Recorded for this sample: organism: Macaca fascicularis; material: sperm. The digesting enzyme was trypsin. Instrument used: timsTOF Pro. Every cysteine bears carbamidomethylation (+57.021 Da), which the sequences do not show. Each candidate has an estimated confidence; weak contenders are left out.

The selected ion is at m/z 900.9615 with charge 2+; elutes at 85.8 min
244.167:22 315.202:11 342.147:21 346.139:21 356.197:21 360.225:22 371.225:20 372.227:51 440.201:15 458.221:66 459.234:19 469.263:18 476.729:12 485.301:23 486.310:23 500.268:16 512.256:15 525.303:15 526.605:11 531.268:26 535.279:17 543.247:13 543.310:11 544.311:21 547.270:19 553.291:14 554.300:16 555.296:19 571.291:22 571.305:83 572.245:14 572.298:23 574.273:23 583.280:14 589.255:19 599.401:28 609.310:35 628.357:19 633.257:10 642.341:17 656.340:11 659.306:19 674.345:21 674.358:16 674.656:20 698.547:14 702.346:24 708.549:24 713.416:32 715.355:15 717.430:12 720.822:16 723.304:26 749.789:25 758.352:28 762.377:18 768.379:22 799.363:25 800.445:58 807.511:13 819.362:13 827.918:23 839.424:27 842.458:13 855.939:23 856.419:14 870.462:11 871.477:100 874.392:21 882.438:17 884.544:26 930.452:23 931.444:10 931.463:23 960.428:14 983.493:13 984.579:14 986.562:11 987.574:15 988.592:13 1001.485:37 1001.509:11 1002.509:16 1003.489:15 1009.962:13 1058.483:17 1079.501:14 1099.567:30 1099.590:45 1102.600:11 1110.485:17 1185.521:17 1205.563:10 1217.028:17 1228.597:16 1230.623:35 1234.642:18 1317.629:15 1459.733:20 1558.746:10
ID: TAGIDLMDLASDILQPK (99%)
Precursor error: -14.1 ppm; Intensity explained: 33%; Bonds covered: 10 of 16; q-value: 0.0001; Precursor neutral mass: 1799.908 Da
Peak labels:
244.167 y(2)+
372.227 y(3)+
458.221 b(5)+
485.301 y(4)+
543.310 a(6)+
553.291 b(6)-H2O+
571.305 b(6)+
674.345 a(7)+
702.346 b(7)+
713.416 y(6)+
799.363 b(8)-H2O+
800.445 y(7)+
871.477 y(8)+
930.452 b(9)+
931.463 b(9)+ iso1
983.493 b(10)-H2O+
984.579 y(9)+
1001.509 b(10)+
1099.590 y(10)+
1185.521 b(12)-H2O+
1230.623 y(11)+